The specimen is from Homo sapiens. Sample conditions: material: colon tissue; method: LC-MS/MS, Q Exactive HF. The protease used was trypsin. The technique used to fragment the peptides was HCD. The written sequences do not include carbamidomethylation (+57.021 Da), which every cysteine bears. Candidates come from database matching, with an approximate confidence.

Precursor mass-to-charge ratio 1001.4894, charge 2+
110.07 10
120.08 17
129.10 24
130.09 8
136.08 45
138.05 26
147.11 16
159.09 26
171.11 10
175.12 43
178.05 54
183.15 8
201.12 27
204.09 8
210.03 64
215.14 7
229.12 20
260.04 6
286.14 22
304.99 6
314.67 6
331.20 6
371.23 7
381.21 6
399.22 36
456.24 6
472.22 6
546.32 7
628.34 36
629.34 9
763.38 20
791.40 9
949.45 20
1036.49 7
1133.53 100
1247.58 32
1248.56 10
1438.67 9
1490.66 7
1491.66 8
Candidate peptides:
  LGLDLGWNPSGEGCTQGLK, probability 98%
PTMs: only the fixed ones; Chemical formula: C86H136N24O29S; Monoisotopic mass: 2000.9626 Da; Mass error: +0.8 ppm; Backbone bonds with an ion: 10 of 18; Protein: Zinc finger protein 408 (ZNF408, Q9H9D4); Precursor neutral mass: 2000.964 Da
Matched peaks: 1133.53 y11; 399.22 b4; 1247.58 y12; 159.09 immonium W; 129.10 y1-H2O; 286.14 GLD internal; 763.38 y7; 949.45 y9; 147.11 y1; 171.11 b2; 130.09 y1-NH3; 1491.66 y14 isotope; 371.23 a4; 1490.66 y14; 1036.49 y10; 546.32 y5; 472.22 DLGW internal; 381.21 b4-H2O